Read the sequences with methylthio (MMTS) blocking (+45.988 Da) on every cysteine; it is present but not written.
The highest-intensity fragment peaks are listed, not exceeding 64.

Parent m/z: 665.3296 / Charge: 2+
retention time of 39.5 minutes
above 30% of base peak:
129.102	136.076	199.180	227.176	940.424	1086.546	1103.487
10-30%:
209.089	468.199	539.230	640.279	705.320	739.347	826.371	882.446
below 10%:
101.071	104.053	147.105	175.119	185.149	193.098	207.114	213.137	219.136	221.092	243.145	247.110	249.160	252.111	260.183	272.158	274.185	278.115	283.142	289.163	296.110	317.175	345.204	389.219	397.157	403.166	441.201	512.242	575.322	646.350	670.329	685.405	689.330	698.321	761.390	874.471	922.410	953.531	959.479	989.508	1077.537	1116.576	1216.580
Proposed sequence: IIYGGSVTAATCK (near certain, 99%)
Precursor error: -1.7 ppm; Intensity explained: 64%; Bond coverage: 9 of 12; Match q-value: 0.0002; Neutral mass: 1328.645 Da
Fragment ions: 129.102 (y1-H2O), 136.076 (immonium Y), 193.098 (internal YG-CO), 199.180 (a2), 221.092 (internal YG), 227.176 (b2), 278.115 (internal YGG), 296.110 (y2), 397.157 (y3), 468.199 (y4), 539.230 (y5), 640.279 (y6), 739.347 (y7), 922.410 (y10-H2O), 940.424 (y10), 1103.487 (y11), 1216.580 (y12)

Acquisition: Organism: Acipenser baerii. Protein digestion was performed with trypsin. Acquisition instrument: Orbitrap Exploris 480.